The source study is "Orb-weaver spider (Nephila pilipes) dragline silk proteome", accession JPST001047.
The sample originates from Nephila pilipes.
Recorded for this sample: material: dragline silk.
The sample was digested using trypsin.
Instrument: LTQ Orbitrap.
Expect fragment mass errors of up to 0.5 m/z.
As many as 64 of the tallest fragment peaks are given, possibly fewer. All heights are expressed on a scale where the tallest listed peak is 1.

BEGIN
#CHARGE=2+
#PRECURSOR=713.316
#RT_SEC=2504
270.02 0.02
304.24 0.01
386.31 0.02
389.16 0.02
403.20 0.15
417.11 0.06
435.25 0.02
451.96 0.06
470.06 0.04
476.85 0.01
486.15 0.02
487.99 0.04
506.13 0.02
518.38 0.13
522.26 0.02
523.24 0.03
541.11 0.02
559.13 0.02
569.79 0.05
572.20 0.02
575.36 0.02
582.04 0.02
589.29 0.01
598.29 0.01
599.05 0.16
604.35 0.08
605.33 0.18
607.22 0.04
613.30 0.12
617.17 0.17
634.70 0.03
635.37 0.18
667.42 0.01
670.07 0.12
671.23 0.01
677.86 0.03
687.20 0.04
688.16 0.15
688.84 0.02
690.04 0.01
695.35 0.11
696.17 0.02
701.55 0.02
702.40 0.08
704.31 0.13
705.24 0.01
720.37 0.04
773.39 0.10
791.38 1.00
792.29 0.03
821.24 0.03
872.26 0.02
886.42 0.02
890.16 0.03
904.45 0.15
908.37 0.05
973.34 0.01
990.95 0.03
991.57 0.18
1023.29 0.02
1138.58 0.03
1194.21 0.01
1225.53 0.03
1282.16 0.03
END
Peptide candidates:
- AESFSIAN(+0.98)SDGNGR	0.98
Modifications: deamidation on N8 | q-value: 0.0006 | Residues whose order the peaks leave open: G11-R14
Ion assignments:
  386.31 y4-NH3
  403.20 y4
  417.11 b4-H2O
  435.25 b4
  518.38 y5
  569.79 y11^2+
  604.35 y12-H2O^2+
  605.33 y6
  607.22 a6
  613.30 y12^2+
  635.37 b6
  677.86 y13^2+
  702.40 y7-H2O
  704.31 precursor-H2O^2+
  720.37 y7
  773.39 y8-H2O
  791.38 y8
  792.29 y8 isotope
  904.45 y9
  908.37 b9
  991.57 y10
  1138.58 y11
  1225.53 y12